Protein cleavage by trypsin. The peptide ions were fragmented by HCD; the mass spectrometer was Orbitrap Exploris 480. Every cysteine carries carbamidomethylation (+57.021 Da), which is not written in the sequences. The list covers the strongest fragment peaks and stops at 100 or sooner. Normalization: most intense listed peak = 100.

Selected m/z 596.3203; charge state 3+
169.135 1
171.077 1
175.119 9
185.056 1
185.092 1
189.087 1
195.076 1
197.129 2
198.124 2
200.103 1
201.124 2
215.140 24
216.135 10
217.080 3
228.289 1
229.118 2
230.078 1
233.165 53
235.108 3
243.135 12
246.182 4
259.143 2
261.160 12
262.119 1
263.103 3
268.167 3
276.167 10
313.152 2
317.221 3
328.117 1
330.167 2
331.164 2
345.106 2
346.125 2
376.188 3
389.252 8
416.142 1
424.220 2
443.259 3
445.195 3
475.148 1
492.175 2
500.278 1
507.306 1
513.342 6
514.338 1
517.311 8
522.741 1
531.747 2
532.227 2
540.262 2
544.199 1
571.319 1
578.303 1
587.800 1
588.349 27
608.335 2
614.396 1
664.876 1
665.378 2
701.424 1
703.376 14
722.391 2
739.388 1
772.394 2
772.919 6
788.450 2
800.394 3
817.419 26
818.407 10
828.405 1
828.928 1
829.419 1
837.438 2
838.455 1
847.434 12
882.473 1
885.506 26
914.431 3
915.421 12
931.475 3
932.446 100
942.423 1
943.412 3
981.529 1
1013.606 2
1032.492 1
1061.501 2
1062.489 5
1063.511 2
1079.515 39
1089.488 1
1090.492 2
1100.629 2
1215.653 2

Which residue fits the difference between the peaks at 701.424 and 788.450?
A difference of 87.026 is observed; it matches serine (S), residue mass 87.032.

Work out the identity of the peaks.
mz,ion
215.14,a2
243.14,b2
246.18,y2
317.22,y3
443.26,y9²⁺
507.31,y10²⁺
513.34,y5
608.34,y12²⁺
614.40,y6
664.88,y13²⁺
701.42,y7
722.39,y14²⁺
772.92,y15²⁺
788.45,y8
828.93,y16-NH3²⁺
837.44,y16²⁺
885.51,y9
1013.61,y10
1100.63,y11
1215.65,y12

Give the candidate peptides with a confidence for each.
LETDLDSKPSSTPVAVK
Match probability: 99%